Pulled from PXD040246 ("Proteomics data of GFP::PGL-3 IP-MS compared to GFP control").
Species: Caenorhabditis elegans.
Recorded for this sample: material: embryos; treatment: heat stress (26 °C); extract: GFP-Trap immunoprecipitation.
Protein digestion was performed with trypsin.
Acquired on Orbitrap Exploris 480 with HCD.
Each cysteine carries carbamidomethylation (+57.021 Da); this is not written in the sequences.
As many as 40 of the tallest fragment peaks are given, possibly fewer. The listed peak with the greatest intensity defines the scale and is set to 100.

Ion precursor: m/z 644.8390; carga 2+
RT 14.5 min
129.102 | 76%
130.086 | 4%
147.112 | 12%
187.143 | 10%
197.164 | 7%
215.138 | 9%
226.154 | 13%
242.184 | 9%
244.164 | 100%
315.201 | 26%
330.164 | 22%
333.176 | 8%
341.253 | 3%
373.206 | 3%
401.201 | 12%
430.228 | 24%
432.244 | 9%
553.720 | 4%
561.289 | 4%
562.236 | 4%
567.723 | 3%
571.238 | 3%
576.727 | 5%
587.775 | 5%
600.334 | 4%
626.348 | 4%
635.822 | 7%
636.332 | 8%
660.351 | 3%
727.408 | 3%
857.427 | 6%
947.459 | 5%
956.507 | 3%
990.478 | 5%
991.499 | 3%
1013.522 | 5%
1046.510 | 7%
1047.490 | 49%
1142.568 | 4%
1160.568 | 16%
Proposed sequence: KIGGGSEVEVGEK - 0.99
Mods: none
Molecular formula: C54H93N15O21
Calculated monoisotopic mass: 1287.6670 Da
Precursor mass error: -2.8 ppm
Backbone bonds with an ion: 9 of 12
Peptide ends: one end was not made by the enzyme
Order not shown by the fragments: G4-E7
Peaks accounted for:
- y1-H2O, 129.102
- y1-NH3, 130.086
- y1, 147.112
- b2, 242.184
- y3, 333.176
- y4, 432.244
- y5, 561.289
- precursor-NH3 2+, 636.332
- y6, 660.351
- b9, 857.427
- b10, 956.507
- y10, 990.478
- b11, 1013.522
- y11, 1047.490
- b12, 1142.568
- y12, 1160.568